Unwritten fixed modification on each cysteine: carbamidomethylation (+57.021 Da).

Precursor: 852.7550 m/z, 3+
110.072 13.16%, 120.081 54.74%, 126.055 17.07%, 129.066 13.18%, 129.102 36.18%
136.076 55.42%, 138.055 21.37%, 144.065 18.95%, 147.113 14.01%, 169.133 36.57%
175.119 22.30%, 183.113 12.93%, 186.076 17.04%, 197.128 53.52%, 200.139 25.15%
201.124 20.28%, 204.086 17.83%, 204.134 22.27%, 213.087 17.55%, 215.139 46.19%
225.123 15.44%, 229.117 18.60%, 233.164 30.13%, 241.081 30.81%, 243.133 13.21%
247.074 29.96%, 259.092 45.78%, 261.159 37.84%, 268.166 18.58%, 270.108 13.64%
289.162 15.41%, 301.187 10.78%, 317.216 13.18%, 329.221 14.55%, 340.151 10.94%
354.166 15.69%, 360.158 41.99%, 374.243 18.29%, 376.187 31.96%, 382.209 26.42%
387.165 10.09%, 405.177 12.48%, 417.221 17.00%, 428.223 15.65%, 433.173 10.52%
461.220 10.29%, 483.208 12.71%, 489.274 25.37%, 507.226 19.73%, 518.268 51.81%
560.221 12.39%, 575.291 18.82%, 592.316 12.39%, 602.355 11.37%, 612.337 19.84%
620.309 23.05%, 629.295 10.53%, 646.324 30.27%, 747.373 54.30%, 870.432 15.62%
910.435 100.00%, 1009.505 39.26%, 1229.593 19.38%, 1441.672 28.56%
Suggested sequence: MDIFLLPVAN[Deamidated]PDGYVYTQTQNR
How sure: 50%
Close rivals: MDIFLLPVANPDGYVYTQTQNR with an M+1 precursor, 45%
Source protein: Carboxypeptidase A4 (CPA4, Q9UI42)
Taxon: Homo sapiens
Neutral mass: 2555.243 Da
Ions assigned (top candidate): 120.081 (imm. F), 136.076 (imm. Y), 175.119 (y1), 247.074 (b2), 268.166 (int PVA), 270.108 (int PDG), 289.162 (y2), 360.158 (b3), 374.243 (int IFL), 376.187 (int DIF), 417.221 (y3), 433.173 (int PDGY), 489.274 (int DIFL), 507.226 (b4), 518.268 (y4), 592.316 (a5), 620.309 (b5), 629.295 (y5-NH3), 646.324 (y5), 747.373 (y6), 910.435 (y7), 1009.505 (y8), 1229.593 (y10), 1441.672 (y12)

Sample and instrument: The specimen is from Homo sapiens. Protease: trypsin. MS2 fragmentation method: HCD.